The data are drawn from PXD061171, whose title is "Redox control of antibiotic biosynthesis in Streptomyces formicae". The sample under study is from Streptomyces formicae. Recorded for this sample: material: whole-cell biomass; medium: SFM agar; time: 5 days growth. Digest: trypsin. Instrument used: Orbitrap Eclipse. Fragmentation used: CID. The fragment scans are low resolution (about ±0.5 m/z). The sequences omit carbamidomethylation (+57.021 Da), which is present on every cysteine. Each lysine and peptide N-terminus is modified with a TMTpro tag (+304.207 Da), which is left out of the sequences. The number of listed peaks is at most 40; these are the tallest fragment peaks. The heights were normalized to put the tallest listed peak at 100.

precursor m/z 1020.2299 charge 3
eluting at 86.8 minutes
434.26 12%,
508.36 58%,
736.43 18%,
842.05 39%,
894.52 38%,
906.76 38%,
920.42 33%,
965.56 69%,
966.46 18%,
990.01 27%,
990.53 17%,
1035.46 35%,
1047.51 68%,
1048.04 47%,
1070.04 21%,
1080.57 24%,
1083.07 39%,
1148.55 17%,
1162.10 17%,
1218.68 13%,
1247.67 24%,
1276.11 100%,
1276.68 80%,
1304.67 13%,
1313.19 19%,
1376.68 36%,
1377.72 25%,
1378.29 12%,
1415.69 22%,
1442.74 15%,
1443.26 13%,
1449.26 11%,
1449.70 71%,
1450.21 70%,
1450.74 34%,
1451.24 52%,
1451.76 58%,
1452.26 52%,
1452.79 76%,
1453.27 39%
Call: ESGLNDDLVEGLKDAGTLDGK
Reliability: high, 99%
Competing matches: none
Mass error: +0.9 ppm
From protein: Sugar ABC transporter, sugar-binding protein (KY5_1999c, A0A291Q6B2)
Species: Streptomyces formicae
Precursor neutral mass: 3057.668 Da
Residues whose order the peaks leave open: S2-D6, G11-K13, G16-T17, G20-K21
Labelled peaks: 1276.11 b19++, 965.56 y7+, 1047.51 b14++, 508.36 y2+, 1083.07 b15++, 842.05 y11++, 894.52 y6+, 906.76 y12++, 1376.68 b10+, 1035.46 b7+, 920.42 b6+, 990.01 b13++, 1377.72 b10+ isotope, 1080.57 y8+, 1247.67 b9+, 1415.69 b11-H2O+, 1070.04 y15++, 1313.19 y20++, 966.46 y7+ isotope, 736.43 y4+, 1162.10 b17++, 1148.55 b8+, 1218.68 b18++, 434.26 b1+